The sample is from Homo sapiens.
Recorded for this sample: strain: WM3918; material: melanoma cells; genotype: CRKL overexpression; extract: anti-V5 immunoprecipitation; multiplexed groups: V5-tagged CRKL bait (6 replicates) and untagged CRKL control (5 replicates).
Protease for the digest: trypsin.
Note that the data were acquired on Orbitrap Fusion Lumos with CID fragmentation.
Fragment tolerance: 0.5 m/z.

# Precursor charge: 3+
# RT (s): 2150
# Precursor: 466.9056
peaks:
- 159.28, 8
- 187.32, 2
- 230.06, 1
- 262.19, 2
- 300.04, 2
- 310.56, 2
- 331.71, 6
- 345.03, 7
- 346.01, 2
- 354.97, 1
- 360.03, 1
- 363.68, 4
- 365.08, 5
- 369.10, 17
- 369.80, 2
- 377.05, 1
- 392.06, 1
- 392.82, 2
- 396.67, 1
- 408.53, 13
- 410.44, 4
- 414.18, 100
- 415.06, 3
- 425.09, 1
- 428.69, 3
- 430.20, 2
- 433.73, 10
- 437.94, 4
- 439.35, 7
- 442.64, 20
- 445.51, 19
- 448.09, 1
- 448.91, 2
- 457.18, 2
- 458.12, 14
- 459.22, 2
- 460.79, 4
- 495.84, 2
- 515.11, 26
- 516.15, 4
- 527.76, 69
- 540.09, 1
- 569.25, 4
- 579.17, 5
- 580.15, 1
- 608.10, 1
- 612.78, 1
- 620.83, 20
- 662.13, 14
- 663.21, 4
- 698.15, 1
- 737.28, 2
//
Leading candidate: [+229.1629]-SAWYM[+15.9949]GPVSR
Confidence: probable
Molecular formula: C60[13C]4H96N15[15N]O17S; Precursor mass error: -1.1 ppm; Matched intensity: 28%; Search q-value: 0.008; Source protein: Crk-like protein (CRKL, P46109); Order not shown by the fragments: S1-Y4, P7-V8, S9-R10
Annotation:
515.11 y5
442.64 b5(2+)
369.10 b4(2+)
662.13 y6
458.12 y4
433.73 b5-18(2+)
331.71 y6(2+)
516.15 y5 iso1
569.25 b8(2+)
663.21 y6 iso1
262.19 y2
459.22 y4 iso1